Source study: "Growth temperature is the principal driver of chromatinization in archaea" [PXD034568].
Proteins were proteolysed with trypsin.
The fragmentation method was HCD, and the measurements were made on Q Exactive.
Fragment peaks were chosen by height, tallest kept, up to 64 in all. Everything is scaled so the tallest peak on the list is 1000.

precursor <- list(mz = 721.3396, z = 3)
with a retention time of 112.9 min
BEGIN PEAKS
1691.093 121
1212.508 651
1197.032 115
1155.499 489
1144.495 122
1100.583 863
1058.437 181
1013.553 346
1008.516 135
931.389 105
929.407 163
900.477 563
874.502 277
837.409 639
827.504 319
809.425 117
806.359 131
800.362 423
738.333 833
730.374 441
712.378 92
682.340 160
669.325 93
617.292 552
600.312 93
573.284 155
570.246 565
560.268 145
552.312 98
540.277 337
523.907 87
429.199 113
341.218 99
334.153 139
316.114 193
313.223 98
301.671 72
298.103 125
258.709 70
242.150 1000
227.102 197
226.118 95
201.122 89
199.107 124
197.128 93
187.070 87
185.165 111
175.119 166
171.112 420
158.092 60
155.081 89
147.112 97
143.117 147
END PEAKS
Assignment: HGPFMPAVLGPEEMEYTTR
Est. probability: 0.99
Modifications: none
Chemical formula: C96H144N24O29S2
Monoisotopic mass: 2160.9972 Da
Mass error: -0.1 ppm
Intensity explained: 37%
Backbone bonds with an ion: 12 of 18
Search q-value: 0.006
Source protein: Fructose-1,6-bisphosphate aldolase/phosphatase (fbp, R9TA35)
Observed mass: 2160.997 Da
Order not fixed by the main ion series: H1-M5, Y16-T18
Fragment matches: 158.092 [y1-NH3], 175.119 [y1], 334.153 [b6++], 341.218 [internal AVLG], 540.277 [y4], 570.246 [b5], 669.325 [y5], 738.333 [b7], 800.362 [y6], 837.409 [b8], 929.407 [y7], 1058.437 [y8], 1155.499 [y9], 1212.508 [y10]